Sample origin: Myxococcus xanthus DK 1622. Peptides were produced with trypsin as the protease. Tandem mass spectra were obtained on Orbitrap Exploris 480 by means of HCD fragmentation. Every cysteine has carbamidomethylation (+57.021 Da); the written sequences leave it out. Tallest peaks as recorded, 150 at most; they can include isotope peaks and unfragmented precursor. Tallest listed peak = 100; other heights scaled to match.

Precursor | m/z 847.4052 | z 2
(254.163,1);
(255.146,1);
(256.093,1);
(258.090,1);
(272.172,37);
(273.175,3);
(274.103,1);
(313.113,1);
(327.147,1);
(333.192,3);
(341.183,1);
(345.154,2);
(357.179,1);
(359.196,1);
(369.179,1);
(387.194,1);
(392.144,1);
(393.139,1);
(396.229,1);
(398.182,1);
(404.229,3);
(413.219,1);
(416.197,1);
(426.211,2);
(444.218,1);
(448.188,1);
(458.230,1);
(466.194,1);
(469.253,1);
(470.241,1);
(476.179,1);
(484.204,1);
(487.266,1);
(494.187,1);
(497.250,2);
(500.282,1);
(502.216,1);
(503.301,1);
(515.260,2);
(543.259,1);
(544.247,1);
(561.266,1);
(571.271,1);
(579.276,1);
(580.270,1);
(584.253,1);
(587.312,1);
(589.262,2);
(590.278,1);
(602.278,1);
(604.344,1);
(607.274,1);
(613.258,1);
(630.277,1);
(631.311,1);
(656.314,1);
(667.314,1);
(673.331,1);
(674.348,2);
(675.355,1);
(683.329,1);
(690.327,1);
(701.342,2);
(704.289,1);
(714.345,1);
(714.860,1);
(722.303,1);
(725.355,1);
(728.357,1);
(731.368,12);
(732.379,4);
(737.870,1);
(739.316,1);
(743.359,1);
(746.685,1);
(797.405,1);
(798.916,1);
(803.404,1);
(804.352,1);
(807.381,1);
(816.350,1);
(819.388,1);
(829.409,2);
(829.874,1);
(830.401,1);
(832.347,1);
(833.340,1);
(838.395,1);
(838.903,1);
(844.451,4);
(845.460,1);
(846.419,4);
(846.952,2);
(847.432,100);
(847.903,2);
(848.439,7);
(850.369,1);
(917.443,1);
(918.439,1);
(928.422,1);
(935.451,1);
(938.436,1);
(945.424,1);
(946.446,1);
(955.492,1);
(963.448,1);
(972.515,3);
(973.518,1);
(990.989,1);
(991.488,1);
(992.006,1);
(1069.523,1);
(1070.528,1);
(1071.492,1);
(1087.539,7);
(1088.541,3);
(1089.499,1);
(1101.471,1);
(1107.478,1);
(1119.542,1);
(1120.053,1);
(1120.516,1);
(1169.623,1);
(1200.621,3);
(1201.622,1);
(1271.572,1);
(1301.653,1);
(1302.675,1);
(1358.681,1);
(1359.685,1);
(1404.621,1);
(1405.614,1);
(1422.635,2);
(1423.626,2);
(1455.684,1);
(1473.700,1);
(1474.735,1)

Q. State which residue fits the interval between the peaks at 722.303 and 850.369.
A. The step is 128.066; glutamine (Q) has residue mass 128.059 and matches it.

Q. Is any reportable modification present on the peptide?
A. Yes, it is modified: deamidation on N3.

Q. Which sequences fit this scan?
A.
  GYN[Deamidated]GTIDQIGSSIDPR [good, 95%]

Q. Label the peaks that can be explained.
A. 272.172 is y2 | 731.368 is y7 | 1087.539 is y10 | 844.451 is y8 | 273.175 is y2 isotope | 1088.541 is y10 isotope | 972.515 is y9 | 1200.621 is y11 | 1422.635 is b14 | 674.348 is y6 | 589.262 is b6-H2O | 1423.626 is b14 isotope | 845.460 is y8 isotope | 963.448 is b9 | 1473.700 is y14 | 274.103 is internal N[Deamidated]GT | 1301.653 is y12 | 945.424 is b9-H2O | 1201.622 is y11 isotope | 587.312 is y5 | 466.194 is a5 | 387.194 is y3 | 832.347 is b8-H2O | 476.179 is b5-H2O | 255.146 is y2-NH3 | 838.395 is parent-H2O++ | 838.903 is parent-H2O++ isotope | 973.518 is y9 isotope | 494.187 is b5 | 607.274 is b6 | 256.093 is internal N[Deamidated]GT-H2O | 704.289 is b7-H2O | 722.303 is b7 | 1404.621 is b14-H2O | 833.340 is b8-NH3 | 850.369 is b8 | 579.276 is a6 | 357.179 is internal IDQ | 955.492 is y9-NH3 | 1069.523 is y10-H2O | 1070.528 is y10-H2O isotope | 675.355 is y6 isotope | 728.357 is y14-H2O++ | 1359.685 is y13 isotope | 935.451 is a9 | 1405.614 is b14-H2O isotope | 1089.499 is b11-H2O | 1358.681 is y13 | 254.163 is y2-H2O | 1455.684 is y14-H2O | 714.345 is y7-NH3 | 500.282 is y4 | 1107.478 is b11 | 393.139 is b4

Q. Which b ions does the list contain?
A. b4, b5, b6, b7, b8, b9, b11 and b14.

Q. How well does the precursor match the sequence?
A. The theoretical m/z is 847.4050, which gives an error of +0.2 ppm.

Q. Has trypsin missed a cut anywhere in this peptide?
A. No missed sites.

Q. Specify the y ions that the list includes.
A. y2, y3, y4, y5, y6, y7, y8, y9, y10, y11, y12, y13 and y14.